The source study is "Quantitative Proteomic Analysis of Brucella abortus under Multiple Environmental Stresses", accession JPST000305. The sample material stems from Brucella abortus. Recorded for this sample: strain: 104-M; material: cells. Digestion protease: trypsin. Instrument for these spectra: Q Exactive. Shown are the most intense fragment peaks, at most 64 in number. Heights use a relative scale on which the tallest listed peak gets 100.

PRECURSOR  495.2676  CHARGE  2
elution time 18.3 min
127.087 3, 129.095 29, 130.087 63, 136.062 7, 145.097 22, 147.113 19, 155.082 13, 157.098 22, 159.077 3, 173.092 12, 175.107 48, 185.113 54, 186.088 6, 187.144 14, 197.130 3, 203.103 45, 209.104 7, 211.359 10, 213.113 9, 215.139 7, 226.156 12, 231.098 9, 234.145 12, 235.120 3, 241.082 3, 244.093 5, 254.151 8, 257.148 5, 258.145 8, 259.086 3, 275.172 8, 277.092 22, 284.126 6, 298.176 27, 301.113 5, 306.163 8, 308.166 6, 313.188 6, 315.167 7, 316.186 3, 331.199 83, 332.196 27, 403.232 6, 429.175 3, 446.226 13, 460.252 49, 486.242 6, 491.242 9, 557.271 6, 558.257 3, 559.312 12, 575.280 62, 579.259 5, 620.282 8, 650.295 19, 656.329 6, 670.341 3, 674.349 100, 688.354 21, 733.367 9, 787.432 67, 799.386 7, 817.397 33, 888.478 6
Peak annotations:
674.349  y7
787.432  y8
130.087  y1-NH3
575.280  y6
460.252  y5
175.107  a2
203.103  b2
332.196  y3
298.176  b3-H2O
147.113  y1
187.144  internal TI-CO
258.145  y2-NH3
275.172  y2
215.139  internal TI
315.167  y3-NH3
186.088  internal GQ
557.271  y6-H2O
888.478  y9
403.232  y4
244.093  internal DGA
301.113  internal DGAG
316.186  b3
558.257  y6-NH3
197.130  internal TI-H2O
Putative IDs:
- TTIVDGAGQK (99%)
Mods: none | Molecular formula: C41H72N12O16 | Calculated monoisotopic mass: 988.5189 Da | Mass error: +1.7 ppm | Intensity explained: 53% | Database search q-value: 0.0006 | Taxon: Brucella abortus | Observed mass: 988.521 Da | Cleavage: one end was not made by the enzyme